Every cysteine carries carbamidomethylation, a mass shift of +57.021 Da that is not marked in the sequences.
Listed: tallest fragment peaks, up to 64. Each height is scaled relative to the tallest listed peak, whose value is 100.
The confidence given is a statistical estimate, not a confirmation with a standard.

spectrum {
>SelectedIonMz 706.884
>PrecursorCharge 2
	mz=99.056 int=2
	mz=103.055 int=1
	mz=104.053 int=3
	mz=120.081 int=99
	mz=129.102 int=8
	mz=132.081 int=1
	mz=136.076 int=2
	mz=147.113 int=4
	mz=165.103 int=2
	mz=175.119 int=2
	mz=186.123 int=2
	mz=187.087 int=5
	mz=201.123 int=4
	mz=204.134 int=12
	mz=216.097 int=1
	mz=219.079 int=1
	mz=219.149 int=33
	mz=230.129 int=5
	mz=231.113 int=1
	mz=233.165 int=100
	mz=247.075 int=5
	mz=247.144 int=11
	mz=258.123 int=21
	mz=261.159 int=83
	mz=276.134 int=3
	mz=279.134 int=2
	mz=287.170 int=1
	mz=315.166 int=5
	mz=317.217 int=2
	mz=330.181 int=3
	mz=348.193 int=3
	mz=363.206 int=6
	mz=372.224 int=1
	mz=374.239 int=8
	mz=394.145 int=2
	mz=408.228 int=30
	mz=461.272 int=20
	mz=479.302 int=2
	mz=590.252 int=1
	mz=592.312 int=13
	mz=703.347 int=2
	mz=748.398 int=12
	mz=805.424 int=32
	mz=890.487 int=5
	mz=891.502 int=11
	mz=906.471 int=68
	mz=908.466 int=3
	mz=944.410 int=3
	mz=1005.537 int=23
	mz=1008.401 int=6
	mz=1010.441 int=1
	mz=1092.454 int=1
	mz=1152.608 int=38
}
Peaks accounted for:
147.113 → y1
204.134 → y2
317.217 → y3
374.239 → y4
461.272 → y5
592.312 → y6
748.398 → y8
805.424 → y9
906.471 → y10
1005.537 → y11
1152.608 → y12
261.159 → b2
408.228 → b3
129.102 → y1-H2O
186.123 → y2-H2O
233.165 → a2
201.123 → internal VT
216.097 → internal TGG
219.079 → internal MS
219.149 → internal FV-CO
247.144 → internal FV
315.166 → internal VTGG
330.181 → internal FVT-H2O
348.193 → internal FVT
104.053 → immonium M
120.081 → immonium F
First choice: FIFVTGGVMSGLGK
Assignment confidence: very high, 99%
Modified residues: none
Elemental formula: C66H105N15O17S
Theoretical neutral mass: 1411.7534 Da
Explained intensity: 86%
Bond coverage: 11 of 13
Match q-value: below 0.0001
Organism: Nitrososphaera viennensis
Measured neutral mass: 1411.753 Da

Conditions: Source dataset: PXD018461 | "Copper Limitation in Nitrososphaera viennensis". This one is from Nitrososphaera viennensis EN76. Sample details: strain: EN76; material: cells; treatment: copper limitation (TETA chelator); time: 13 days; extract: TRIzol protein extract. Protease used: trypsin. The mass spectrometer was Q Exactive Plus. Fragment m/z values are singly charged equivalents where a charge could be assigned, and as recorded otherwise.